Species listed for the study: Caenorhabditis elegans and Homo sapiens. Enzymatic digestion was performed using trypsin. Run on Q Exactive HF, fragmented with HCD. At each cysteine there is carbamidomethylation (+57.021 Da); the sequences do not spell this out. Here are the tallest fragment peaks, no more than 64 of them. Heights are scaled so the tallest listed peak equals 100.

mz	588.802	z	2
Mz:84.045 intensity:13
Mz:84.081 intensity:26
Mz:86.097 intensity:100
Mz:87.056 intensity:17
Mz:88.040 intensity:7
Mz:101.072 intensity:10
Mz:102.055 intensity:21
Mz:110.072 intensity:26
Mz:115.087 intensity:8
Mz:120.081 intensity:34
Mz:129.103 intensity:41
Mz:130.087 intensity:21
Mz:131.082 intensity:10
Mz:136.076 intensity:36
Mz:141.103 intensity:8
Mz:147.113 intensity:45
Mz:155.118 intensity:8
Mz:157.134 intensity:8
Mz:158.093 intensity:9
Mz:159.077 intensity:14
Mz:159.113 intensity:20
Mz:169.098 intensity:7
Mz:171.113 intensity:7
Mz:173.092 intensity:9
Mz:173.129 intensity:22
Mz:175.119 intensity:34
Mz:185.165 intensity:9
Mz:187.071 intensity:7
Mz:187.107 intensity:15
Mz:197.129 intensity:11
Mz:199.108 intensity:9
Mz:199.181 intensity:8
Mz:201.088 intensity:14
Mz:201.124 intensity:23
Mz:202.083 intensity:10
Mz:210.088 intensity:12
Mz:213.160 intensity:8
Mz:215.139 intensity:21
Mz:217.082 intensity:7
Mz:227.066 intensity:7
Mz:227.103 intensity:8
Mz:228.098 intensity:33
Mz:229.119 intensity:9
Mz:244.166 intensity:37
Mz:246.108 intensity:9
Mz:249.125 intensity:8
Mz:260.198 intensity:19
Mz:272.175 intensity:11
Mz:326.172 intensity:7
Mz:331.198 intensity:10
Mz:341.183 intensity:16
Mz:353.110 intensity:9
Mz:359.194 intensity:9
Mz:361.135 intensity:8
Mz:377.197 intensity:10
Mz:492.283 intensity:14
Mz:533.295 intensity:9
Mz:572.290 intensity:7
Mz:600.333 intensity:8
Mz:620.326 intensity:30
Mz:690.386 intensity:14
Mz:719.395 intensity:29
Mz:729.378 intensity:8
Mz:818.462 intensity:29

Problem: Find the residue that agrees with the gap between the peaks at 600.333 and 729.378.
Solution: The interval measures 129.045 and matches glutamate (E), residue mass 129.043.

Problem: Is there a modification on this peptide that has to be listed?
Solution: No.

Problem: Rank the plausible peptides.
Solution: VSNFEENLPK - 99%

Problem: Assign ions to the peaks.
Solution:
imm(L/I): 86.10
y1: 147.11
y1-H2O: 129.10
y2: 244.17
imm(F): 120.08
imm(K-NH3): 84.08
imm(E): 102.06
y1-NH3: 130.09
a2: 159.11
imm(N): 87.06
b2: 187.11
imm(E-H2O): 84.05
y5: 600.33
y6: 729.38
b2-H2O: 169.10
Likely also present: ASSIVVSGTDLK/2 at m/z 588.83, with b2 159.08, b3 246.11, y2 260.20, b4 359.19, y5 533.30, y6 620.33, y7 719.40, y8 818.46